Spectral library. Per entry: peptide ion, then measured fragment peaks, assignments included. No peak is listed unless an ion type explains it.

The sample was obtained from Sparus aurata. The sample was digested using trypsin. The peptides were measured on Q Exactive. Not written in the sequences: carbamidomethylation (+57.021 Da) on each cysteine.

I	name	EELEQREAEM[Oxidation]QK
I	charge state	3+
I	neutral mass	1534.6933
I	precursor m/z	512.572
mass	height	label
129.103	999	y1-18
130.086	318	y1-17
147.113	423	y1
231.098	296	a2
241.082	313	b2-18
258.145	193	y2-17
259.093	190	b2
354.166	133	b3-18
422.208	124	y3
445.706	113	y7-17^2
454.219	127	y7^2
486.251	230	y8-64^2
509.736	212	y8-17^2
518.248	517	y8^2
550.772	366	y9-64^2
573.765	148	y9-18^2
574.265	187	y9-18^2 M+1
582.770	589	y9^2
607.313	362	y10-64^2
639.313	415	y10^2
751.327	108	y6
Reliability: 99%

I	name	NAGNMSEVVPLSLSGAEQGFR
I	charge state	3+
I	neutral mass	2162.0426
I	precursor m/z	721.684
mass	height	label
158.092	151	a2
173.128	127	internal-LS-28
175.118	188	y1
183.112	169	internal-LS-18
183.148	364	internal-PL-28
186.086	201	b2
191.084	92	internal-MS-28
201.122	151	internal-LS
211.143	228	internal-PL
216.097	70	internal-SGA
219.078	77	internal-MS
258.144	87	internal-LSG
280.164	407	internal-PLS-18
298.174	238	internal-PLS
316.149	70	internal-SEV
379.207	115	y3
488.190	97	b5
507.265	202	y4
631.326	131	y12^2
636.307	195	y5
687.235	95	b7-17
704.264	91	b7
707.343	179	y6
764.364	777	y7
786.305	210	b8-17
803.333	155	b8
851.396	999	y8
884.386	75	b9-18
885.373	201	b9-17
902.399	239	b9
964.478	230	y9
1051.512	532	y10
1164.599	114	y11
1243.642	85	y12-18
1261.647	536	y12
Reliability: 90%

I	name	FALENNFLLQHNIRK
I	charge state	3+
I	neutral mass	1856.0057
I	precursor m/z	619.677
mass	height	label
129.102	537	y1-18
130.086	259	y1-17
147.112	431	y1
157.133	224	internal-AL-28
185.127	114	internal-AL
191.117	999	a2
199.179	305	internal-LL-28
215.138	342	internal-LE-28
219.111	813	b2
226.081	121	internal-EN-18
227.174	143	internal-LL
229.091	158	internal-NN
243.132	189	internal-LE
244.091	111	internal-EN
303.212	121	y2
376.160	154	internal-NNF
530.338	206	y4
584.848	121	y9^2
641.869	135	y10^2
667.400	420	y5
690.377	150	y11-17^2
698.890	362	y11^2
754.402	201	y12-18^2
754.904	241	y12-17^2
763.411	405	y12^2
795.454	431	y6
811.440	115	y13-17^2
819.952	438	y13^2
855.471	166	y14^2
855.973	242	y14^2 M+1
908.537	542	y7
1021.619	356	y8
1168.688	143	y9
Reliability: 99%